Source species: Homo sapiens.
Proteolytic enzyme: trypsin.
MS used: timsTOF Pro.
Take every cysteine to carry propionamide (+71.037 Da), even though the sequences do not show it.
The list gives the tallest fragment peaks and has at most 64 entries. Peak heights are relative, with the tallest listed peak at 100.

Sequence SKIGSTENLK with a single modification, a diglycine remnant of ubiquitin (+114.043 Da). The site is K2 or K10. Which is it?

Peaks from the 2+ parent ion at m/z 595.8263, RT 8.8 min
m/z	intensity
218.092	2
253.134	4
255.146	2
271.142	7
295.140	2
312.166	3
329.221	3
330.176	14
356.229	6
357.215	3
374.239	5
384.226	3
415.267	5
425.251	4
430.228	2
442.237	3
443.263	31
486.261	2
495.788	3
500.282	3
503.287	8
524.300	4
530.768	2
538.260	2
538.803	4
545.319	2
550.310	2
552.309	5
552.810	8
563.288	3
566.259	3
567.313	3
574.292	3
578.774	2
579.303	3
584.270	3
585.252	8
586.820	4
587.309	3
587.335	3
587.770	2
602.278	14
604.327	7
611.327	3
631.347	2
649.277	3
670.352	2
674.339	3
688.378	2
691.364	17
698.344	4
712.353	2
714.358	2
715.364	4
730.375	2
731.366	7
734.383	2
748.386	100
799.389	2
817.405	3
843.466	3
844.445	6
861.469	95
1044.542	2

The site is K2, and the peptide is written SK(gg)IGSTENLK. What is seen for b3 at 443.263, y7 at 748.386 and y8 at 861.469 fits K2 and does not fit K10.

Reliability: strong, 90%
Ion assignments: y7 748.386, y8 861.469, b3 443.263, y6 691.364, b2 330.176, y4 503.287, y7-NH3 731.366, y5 604.327, y8-NH3 844.445, y3-H2O 356.229, y3 374.239, a3 415.267, y9 2+ 552.309, b3-H2O 425.251, precursor-H2O 2+ 586.820, b2-H2O 312.166, b4 500.282, y3-NH3 357.215, b7 817.405, y6-NH3 674.339, y8-H2O 843.466, b5 587.309, y7-H2O 730.375, b6-H2O 670.352, b9 1044.542, b7-H2O 799.389, y4-NH3 486.261